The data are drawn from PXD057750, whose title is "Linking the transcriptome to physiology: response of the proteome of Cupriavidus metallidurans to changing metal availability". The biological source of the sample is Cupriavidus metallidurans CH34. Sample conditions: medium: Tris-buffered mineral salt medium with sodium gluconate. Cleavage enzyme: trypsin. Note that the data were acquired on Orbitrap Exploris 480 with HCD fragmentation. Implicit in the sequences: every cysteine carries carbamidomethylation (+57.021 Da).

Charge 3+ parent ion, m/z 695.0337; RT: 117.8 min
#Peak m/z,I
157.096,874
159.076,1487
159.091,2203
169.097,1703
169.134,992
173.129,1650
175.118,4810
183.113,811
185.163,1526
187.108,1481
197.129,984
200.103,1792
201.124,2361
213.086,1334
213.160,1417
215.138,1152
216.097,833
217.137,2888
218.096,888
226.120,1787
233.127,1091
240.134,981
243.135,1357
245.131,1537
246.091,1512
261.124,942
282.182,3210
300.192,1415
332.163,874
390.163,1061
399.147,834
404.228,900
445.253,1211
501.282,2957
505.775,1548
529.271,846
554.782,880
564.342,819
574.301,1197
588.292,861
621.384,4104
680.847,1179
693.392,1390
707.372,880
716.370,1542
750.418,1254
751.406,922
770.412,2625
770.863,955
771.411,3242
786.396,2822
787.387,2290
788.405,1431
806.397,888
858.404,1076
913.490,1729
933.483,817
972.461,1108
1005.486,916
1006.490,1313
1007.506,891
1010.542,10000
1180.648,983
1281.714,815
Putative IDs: {"VSLMLEETGLPYEPHLVR": "99%"}
Modifications: none; Calculated monoisotopic mass: 2082.0820 Da; Mass error: -1.3 ppm; Intensity explained: 32%; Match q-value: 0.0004; Neutral mass: 2082.079 Da; Residues whose order the peaks leave open: V1-S2, M4-T8, G9-L10, Y12-E13, P14-V17
Explained peaks:
y8	1010.542
y1	175.118
y5	621.384
b3-H2O	282.182
y7	913.490
b2-H2O	169.097
y8++	505.775
b2	187.108
b3	300.192
PYE internal	390.163
y10	1180.648
SLM internal	332.163